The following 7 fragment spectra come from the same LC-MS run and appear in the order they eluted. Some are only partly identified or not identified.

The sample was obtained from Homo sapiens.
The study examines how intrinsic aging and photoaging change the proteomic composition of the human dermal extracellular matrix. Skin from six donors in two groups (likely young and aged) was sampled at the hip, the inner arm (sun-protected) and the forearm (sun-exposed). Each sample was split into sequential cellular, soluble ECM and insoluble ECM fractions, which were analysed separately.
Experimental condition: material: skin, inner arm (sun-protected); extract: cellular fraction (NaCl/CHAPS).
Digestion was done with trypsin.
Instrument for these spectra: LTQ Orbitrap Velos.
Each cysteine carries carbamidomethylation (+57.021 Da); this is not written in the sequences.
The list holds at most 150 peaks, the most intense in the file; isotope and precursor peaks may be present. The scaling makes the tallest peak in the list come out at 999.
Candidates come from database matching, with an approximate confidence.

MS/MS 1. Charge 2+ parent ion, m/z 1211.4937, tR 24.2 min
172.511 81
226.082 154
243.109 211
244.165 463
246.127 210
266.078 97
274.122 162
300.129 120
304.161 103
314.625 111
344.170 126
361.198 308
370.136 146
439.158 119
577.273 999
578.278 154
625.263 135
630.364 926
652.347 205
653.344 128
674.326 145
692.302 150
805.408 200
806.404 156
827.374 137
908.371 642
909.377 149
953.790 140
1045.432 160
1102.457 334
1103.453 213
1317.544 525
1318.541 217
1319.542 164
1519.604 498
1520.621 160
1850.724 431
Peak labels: [(577.273, "y4+"), (908.371, "y7+"), (1317.544, "y11+"), (1519.604, "y13+"), (1102.457, "y9+"), (361.198, "y2+"), (1318.541, "y11+ isotope"), (1103.453, "y9+ isotope"), (243.109, "b2+"), (1319.542, "y11+ 2nd isotope"), (1045.432, "y8+"), (226.082, "b2-NH3+"), (578.278, "y4+ isotope"), (692.302, "y5+"), (909.377, "y7+ isotope"), (370.136, "b4-NH3+"), (344.170, "y2-NH3+"), (300.129, "b3+")]
Call: NQGSSVSQDSDSQGHSEDSERW (90%)
Intensity explained: 56%
Bond coverage: 10 of 21
Protein: Filaggrin (FLG, P20930)
Organism: Homo sapiens
Stretches of unproven order: N1-Q2, S4-D9, S10-D11, S12-Q13, S16-E17, S19-E20, R21-W22

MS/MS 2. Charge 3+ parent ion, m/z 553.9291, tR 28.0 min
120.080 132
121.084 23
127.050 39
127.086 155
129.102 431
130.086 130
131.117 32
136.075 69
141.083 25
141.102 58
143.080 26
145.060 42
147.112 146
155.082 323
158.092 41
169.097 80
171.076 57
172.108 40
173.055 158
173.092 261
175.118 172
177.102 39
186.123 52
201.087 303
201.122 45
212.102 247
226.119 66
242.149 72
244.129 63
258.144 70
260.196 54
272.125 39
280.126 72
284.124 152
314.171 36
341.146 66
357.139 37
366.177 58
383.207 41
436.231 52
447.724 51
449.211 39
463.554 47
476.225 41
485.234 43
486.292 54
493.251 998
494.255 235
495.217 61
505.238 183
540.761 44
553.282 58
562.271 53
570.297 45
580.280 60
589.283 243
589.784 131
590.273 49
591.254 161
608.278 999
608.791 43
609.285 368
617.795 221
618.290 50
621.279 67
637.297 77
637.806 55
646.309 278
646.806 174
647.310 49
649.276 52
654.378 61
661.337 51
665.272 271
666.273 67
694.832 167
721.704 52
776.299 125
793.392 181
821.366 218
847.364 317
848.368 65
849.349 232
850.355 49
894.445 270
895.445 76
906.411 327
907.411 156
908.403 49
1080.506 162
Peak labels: [(608.278, "y6+"), (493.251, "y5+"), (609.285, "y6+ isotope"), (155.082, "internal PG"), (646.309, "y14++"), (894.445, "y9+"), (212.102, "internal PGG"), (589.283, "y12++"), (494.255, "y5+ isotope"), (617.795, "y13++"), (793.392, "y8+"), (646.806, "y14++ isotope"), (175.118, "y1+"), (694.832, "y15++"), (1080.506, "y11+"), (591.254, "y6-NH3+"), (173.055, "b2+"), (127.086, "internal PG-CO"), (284.124, "internal PGE"), (120.080, "imm(F)"), (589.784, "y12++ isotope"), (637.297, "b8+"), (895.445, "y9+ isotope"), (341.146, "internal GPGE"), (244.129, "a3+"), (495.217, "internal PGGPGE"), (580.280, "b7+"), (366.177, "internal PGGPG"), (186.123, "internal GK"), (436.231, "y4+"), (447.724, "y9++"), (647.310, "y14++ 2nd isotope"), (463.554, "y15+++"), (540.761, "y11++"), (608.791, "y13-H2O++"), (145.060, "a2+"), (158.092, "y1-NH3+"), (476.225, "y5-NH3+"), (272.125, "b3+"), (121.084, "imm(F) isotope")]
Call: DGVPGGPGETGKN[+0.9840]GGFGR (99%)
Intensity explained: 58%
Bond coverage: 13 of 17
Protein: Collagen alpha-3(VI) chain (COL6A3, P12111)
Position in protein: 2185-2202
Organism: Homo sapiens
Stretches of unproven order: D1-G2, G11-K12, G15-G17

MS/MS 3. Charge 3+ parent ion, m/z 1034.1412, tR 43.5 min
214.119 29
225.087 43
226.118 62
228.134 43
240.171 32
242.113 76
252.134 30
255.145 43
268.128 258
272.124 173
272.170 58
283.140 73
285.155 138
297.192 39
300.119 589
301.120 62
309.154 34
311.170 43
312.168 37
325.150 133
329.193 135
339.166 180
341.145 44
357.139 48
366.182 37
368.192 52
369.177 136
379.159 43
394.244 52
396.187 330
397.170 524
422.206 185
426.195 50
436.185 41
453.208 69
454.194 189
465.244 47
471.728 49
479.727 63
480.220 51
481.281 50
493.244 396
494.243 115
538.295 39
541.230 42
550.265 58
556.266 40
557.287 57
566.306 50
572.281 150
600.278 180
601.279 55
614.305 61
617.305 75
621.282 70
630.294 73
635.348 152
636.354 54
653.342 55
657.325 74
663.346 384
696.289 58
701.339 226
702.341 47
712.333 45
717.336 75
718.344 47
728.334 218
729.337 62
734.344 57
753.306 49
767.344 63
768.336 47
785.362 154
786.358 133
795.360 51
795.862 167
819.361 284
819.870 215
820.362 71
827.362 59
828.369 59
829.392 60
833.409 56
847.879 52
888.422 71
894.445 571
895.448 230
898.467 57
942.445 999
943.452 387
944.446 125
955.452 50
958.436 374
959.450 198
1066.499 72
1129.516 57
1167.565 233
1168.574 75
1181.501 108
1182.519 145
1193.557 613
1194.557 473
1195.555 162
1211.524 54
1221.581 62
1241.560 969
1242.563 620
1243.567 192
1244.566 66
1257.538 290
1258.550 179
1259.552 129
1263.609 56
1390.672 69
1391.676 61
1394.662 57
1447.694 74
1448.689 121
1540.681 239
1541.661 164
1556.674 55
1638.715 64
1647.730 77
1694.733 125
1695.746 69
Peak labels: [(942.445, "y10+"), (1241.560, "y13+"), (1242.563, "y13+ isotope"), (300.119, "internal P[+15.9949]GE"), (397.170, "internal PP[+15.9949]GE"), (493.244, "internal P[+15.9949]GPPGA"), (943.452, "y10+ isotope"), (663.346, "b8+"), (396.187, "internal QGPP[+15.9949]"), (819.361, "y17++"), (268.128, "internal P[+15.9949]GP"), (1540.681, "y16+"), (701.339, "y7+"), (819.870, "y17++ isotope"), (1243.567, "y13+ 2nd isotope"), (422.206, "internal P[+15.9949]GPPG"), (339.166, "internal PGAP[+15.9949]"), (635.348, "a8+"), (329.193, "y3+"), (325.150, "internal GPP[+15.9949]G"), (1694.733, "y18+"), (494.243, "internal P[+15.9949]GPPGA isotope"), (242.113, "internal GAP[+15.9949]"), (283.140, "internal QGP"), (621.282, "y13++"), (1695.746, "y18+ isotope"), (1244.566, "y13+ 3rd isotope"), (226.118, "internal PGA"), (301.120, "internal P[+15.9949]GE isotope"), (614.305, "y6+"), (829.392, "y9+"), (272.170, "y2+"), (557.287, "y5+"), (833.409, "b10+"), (636.354, "a8+ isotope"), (847.879, "y18++"), (471.728, "y10++"), (357.139, "internal GEP[+15.9949]G"), (702.341, "y7+ isotope"), (255.145, "y2-NH3+"), (312.168, "y3-NH3+"), (309.154, "internal GPPG"), (252.134, "internal GPP")]
Call: GLP[+15.9949]GPPGAP[+15.9949]GP[+15.9949]QGFQGPP[+15.9949]GEP[+15.9949]GEP[+15.9949]GASGPMGPR (35%)

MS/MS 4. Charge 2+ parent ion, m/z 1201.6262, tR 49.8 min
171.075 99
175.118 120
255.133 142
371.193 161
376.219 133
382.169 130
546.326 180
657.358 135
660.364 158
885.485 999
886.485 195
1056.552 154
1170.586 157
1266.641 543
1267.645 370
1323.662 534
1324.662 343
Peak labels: [(885.485, "y10+"), (1266.641, "y14+"), (1323.662, "y15+"), (1267.645, "y14+ isotope"), (1324.662, "y15+ isotope"), (886.485, "y10+ isotope"), (546.326, "y6+"), (371.193, "internal P[+15.9949]GLS"), (660.364, "y7+"), (1056.552, "y12+"), (376.219, "y4+"), (382.169, "internal PP[+15.9949]GN"), (171.075, "internal P[+15.9949]G")]
Call: GEVGLP[+15.9949]GLSGPVGPP[+15.9949]GNPGANGLTGAK (35%)

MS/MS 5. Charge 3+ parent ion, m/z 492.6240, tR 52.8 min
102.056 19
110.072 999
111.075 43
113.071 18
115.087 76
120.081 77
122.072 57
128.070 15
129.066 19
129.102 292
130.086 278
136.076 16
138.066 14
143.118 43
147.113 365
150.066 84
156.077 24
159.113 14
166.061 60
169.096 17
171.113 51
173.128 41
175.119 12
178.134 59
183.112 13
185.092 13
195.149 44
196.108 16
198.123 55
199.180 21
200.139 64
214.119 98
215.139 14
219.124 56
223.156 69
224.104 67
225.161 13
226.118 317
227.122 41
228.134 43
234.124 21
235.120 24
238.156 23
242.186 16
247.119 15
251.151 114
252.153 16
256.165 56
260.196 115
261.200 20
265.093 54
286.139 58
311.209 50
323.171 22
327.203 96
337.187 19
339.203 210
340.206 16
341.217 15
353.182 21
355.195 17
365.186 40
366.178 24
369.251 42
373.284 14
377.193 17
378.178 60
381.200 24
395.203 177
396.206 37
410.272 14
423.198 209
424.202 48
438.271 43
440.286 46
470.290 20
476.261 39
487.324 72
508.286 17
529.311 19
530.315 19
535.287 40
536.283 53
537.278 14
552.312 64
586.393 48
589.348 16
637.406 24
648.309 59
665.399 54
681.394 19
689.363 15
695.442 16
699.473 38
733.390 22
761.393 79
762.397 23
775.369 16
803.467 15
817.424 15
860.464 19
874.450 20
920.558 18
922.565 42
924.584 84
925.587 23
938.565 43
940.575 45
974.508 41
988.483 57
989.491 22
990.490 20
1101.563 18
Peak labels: [(110.072, "imm(H)"), (147.113, "y1+"), (129.102, "y1-H2O+"), (130.086, "y1-NH3+"), (423.198, "internal GDLH"), (260.196, "y2+"), (327.203, "internal IVN"), (487.324, "y4+"), (286.139, "b3+"), (536.283, "b5+"), (171.113, "b2+"), (424.202, "internal GDLH isotope"), (586.393, "y5+"), (440.286, "internal IVNL"), (940.575, "y8+"), (111.075, "imm(H) isotope"), (143.118, "a2+"), (699.473, "y6+"), (366.178, "internal DLH"), (261.200, "y2+ isotope"), (681.394, "internal P[+15.9949]QIVNL"), (508.286, "a5+"), (355.195, "internal P[+15.9949]QI"), (242.186, "y2-H2O+"), (341.217, "internal QIV"), (373.284, "y3+")]
Call: IGDLHP[+15.9949]QIVNLLK (65%)

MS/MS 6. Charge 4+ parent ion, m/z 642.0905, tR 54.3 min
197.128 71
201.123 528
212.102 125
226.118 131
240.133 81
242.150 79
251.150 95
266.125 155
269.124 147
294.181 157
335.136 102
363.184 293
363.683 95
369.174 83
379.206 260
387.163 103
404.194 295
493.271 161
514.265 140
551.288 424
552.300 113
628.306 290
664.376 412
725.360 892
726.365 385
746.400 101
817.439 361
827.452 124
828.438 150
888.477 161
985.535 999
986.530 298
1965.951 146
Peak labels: [(725.360, "y6+"), (551.288, "b5+"), (664.376, "b6+"), (726.365, "y6+ isotope"), (363.184, "y6++"), (628.306, "y5+"), (379.206, "internal IHQ"), (294.181, "y2+"), (269.124, "internal PNG"), (514.265, "y4+"), (335.136, "internal NGY"), (363.683, "y6++ isotope")]
Call: TAIHQLYLDSNKIETIPNGYFK (90%)
Intensity explained: 45%
Bond coverage: 6 of 21
Protein: Prolargin (PRELP, P51888)
Position in protein: 242-263
Organism: Homo sapiens
Stretches of unproven order: T1-Q5, Y7-I16, G19-Y20, F21-K22

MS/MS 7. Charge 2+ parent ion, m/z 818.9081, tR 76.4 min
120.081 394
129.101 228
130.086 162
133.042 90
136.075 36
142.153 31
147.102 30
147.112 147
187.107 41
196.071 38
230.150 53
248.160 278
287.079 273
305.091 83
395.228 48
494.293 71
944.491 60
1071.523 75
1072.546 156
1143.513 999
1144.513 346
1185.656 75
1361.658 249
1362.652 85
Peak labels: [(1143.513, "b10+"), (120.081, "imm(F)"), (1144.513, "b10+ isotope"), (248.160, "y2+"), (287.079, "b3-H2O+"), (129.101, "y1-H2O+"), (130.086, "y1-NH3+"), (1072.546, "y9+"), (147.112, "y1+"), (133.042, "imm(C(cam))"), (305.091, "b3+"), (1185.656, "y10+"), (494.293, "y4+"), (944.491, "y8+"), (230.150, "y2-H2O+"), (395.228, "y3+")]
Call: GSCFIQTLVDVFTK and a sodium ion in place of a proton (+21.982 Da), position not fixed by the fragments (90%)
Protein: Caspase-14 (CASP14, P31944)
Position in protein: 184-197
Organism: Homo sapiens